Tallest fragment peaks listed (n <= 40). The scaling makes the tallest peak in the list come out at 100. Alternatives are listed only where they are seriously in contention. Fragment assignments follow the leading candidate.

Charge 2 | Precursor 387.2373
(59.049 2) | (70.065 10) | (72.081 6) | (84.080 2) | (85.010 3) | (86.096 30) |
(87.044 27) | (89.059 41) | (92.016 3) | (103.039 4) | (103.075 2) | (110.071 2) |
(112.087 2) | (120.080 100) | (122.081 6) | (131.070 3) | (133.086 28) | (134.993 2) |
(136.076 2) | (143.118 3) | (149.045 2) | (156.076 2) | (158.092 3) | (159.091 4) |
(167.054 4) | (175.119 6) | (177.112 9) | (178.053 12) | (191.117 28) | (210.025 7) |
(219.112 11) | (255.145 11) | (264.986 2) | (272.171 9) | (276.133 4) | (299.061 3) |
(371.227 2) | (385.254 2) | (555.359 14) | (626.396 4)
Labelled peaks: [(175.119, "y1"), (272.171, "y2"), (385.254, "y3"), (555.359, "y5"), (626.396, "y6"), (219.112, "b2"), (276.133, "b3"), (158.092, "y1-NH3"), (255.145, "y2-NH3"), (191.117, "a2"), (70.065, "imm P"), (86.096, "imm L/I"), (112.087, "imm R-NH3"), (120.080, "imm F")]
Sequences that fit:
1. FAGLIPR 0.99
Mods: none
Calculated mass: 772.4596 Da
Share of listed intensity explained: 56%
Backbone bonds with an ion: 6 of 6
Protein: Mitochondrial carrier homolog 2 (Mtch2, Q791V5)
Residues: 179-185
Measured neutral mass: 772.460 Da
Cleavage: one end was not made by the enzyme

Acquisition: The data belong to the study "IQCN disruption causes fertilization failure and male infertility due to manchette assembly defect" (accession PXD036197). Species: Mus musculus. Sample details: strain: C57BL/6J; material: testis; time: 8 weeks of age; extract: calmodulin immunoprecipitation eluate. Enzyme: trypsin. Instrument of acquisition: Q Exactive HF. Processing: isotope clusters collapsed and converted to charge 1; other peaks left as measured.